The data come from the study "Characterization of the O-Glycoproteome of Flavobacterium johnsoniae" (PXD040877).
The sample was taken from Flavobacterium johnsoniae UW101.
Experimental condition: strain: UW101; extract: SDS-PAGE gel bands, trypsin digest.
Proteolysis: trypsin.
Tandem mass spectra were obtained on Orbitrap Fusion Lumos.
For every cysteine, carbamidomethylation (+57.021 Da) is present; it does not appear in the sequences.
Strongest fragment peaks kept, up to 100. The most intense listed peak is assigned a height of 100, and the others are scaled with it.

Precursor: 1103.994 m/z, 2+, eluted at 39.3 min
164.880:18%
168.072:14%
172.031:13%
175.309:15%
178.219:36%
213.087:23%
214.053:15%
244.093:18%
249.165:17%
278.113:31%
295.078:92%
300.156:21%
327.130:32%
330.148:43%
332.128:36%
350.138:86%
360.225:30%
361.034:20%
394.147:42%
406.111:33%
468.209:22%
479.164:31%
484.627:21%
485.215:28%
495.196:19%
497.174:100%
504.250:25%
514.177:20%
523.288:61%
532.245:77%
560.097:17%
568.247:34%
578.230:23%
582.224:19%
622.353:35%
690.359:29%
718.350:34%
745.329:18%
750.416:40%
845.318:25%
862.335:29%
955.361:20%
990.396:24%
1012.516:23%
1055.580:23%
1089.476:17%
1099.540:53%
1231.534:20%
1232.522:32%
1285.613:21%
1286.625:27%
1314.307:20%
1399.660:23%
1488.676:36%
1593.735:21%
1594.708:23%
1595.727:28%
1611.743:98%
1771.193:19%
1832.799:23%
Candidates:
1) TTM[+15.9949]M[+15.9949]VPDNWSFDQVYNVK [99%]
Chemical formula: C97H143N23O32S2
Cleavages seen: 11 of 17
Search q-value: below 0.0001
Source protein: Aminopeptidase (Fjoh_1152, A5FKT5)
Residues: 235-252
Ions assigned:
327.130: PDN internal
332.128: b3-H2O
350.138: b3
360.225: y3
394.147: M[+15.9949]M[+15.9949]V internal
479.164: b4-H2O
495.196: TM[+15.9949]M[+15.9949]V internal
497.174: b4
523.288: y4
532.245: b5-CH4SO
578.230: b5-H2O
622.353: y5
750.416: y6
1012.516: y8
1099.540: y9
1285.613: y10
1286.625: y10 iso1
1399.660: y11
1593.735: y13-H2O
1594.708: y13-NH3
1611.743: y13